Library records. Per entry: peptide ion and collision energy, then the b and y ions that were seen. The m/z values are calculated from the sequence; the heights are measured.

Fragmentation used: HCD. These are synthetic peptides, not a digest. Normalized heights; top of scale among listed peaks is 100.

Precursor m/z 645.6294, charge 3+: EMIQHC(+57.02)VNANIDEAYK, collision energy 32
(147.11 25) [y1]
(261.09 24) [b2]
(310.18 41) [y2]
(381.21 30) [y3]
(510.26 41) [y4]
(542.24 3) [b9++]
(625.28 100) [y5]
(717.33 24) [y12++]
(738.37 60) [y6]
(799.32 11) [b6]
(837.90 14) [y14++]
(852.41 65) [y7]
(898.39 13) [b7]
(903.42 3) [y15++]
(923.45 39) [y8]
(1012.43 7) [b8]
(1037.49 36) [y9]
(1083.47 4) [b9]
(1136.56 10) [y10]
(1197.51 4) [b10]
(1296.59 9) [y11]

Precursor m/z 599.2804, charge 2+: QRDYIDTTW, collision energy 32
(205.10 77) [y1]
(285.17 8) [b2]
(306.14 46) [y2]
(396.19 5) [b6++]
(400.19 15) [b3]
(535.25 6) [y8++]
(563.26 29) [b4]
(676.34 36) [b5]
(791.37 100) [b6]
(892.42 44) [b7]
(993.46 55) [b8]

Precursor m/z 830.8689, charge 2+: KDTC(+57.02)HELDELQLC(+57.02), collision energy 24
(179.05 31) [y1]
(244.13 4) [b2]
(292.13 55) [y2]
(420.19 13) [y3]
(505.21 2) [b4]
(533.28 5) [y4]
(564.73 7) [b9++]
(621.28 15) [b10++]
(642.27 5) [b5]
(662.32 4) [y5]
(685.31 100) [b11++]
(741.85 96) [b12++]
(771.31 7) [b6]
(777.34 2) [y6]
(884.39 9) [b7]
(890.43 2) [y7]
(999.42 7) [b8]
(1128.46 7) [b9]
(1241.55 18) [b10]
(1369.61 25) [b11]
(1482.69 5) [b12]

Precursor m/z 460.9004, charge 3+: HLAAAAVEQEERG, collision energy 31
(232.14 11) [y2]
(251.15 15) [b2]
(268.15 3) [b6++]
(309.65 2) [y5++]
(317.69 2) [b7++]
(322.19 6) [b3]
(361.18 24) [y3]
(393.22 12) [b4]
(464.26 38) [b5]
(490.23 33) [y4]
(535.30 100) [b6]
(618.28 47) [y5]
(634.37 22) [b7]
(747.33 40) [y6]
(763.41 3) [b8]
(846.40 4) [y7]

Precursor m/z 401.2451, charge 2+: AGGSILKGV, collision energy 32
(118.09 19) [y1]
(129.07 57) [b2]
(175.11 11) [y2]
(186.09 19) [b3]
(265.19 6) [y5++]
(273.12 11) [b4]
(303.20 100) [y3]
(386.20 3) [b5]
(416.29 76) [y4]
(529.37 18) [y5]
(616.40 12) [y6]
(673.42 13) [y7]
(684.40 4) [b8]
(730.45 26) [y8]